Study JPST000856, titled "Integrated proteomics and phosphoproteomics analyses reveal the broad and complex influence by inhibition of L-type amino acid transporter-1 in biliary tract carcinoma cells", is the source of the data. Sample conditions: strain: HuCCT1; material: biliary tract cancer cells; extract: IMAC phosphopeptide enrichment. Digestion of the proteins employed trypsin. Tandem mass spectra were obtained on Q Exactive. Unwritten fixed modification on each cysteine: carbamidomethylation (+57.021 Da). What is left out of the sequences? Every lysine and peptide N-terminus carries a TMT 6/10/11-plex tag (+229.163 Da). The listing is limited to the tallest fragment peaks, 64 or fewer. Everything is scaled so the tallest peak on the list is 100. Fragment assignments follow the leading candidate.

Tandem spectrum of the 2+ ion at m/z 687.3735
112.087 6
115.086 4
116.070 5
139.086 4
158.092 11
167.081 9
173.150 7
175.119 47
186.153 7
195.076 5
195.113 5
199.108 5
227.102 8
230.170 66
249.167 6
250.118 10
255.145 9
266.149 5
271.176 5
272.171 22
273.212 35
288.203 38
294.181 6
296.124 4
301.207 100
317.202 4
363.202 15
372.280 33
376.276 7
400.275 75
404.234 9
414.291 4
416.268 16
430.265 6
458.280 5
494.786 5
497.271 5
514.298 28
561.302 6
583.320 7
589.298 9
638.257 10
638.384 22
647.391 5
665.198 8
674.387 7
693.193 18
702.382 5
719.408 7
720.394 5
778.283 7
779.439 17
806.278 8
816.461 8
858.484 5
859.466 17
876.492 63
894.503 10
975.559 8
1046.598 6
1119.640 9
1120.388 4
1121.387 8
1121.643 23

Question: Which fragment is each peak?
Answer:
175.119 → y_1 +R
288.203 → y_2 +L
514.298 → y_4 +PE
301.207 → b_1 +A
400.275 → b_2 +V
158.092 → y_1-NH3
271.176 → y_2-NH3
497.271 → y_4-NH3
583.320 → y_5-H3PO4
779.439 → y_7-H3PO4
876.492 → y_8-H3PO4
975.559 → y_9-H3PO4
273.212 → a_1
372.280 → a_2
638.384 → parent-H3PO4^2
195.113 → internal-PP
199.108 → internal-PE-CO
227.102 → internal-PE
294.181 → internal-VPP
112.087 → imm. R-NH3
230.170 → cleaved tag

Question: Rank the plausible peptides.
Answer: AVPPVS[+79.9663]PELR
Match confidence: 0.99
Next best: none close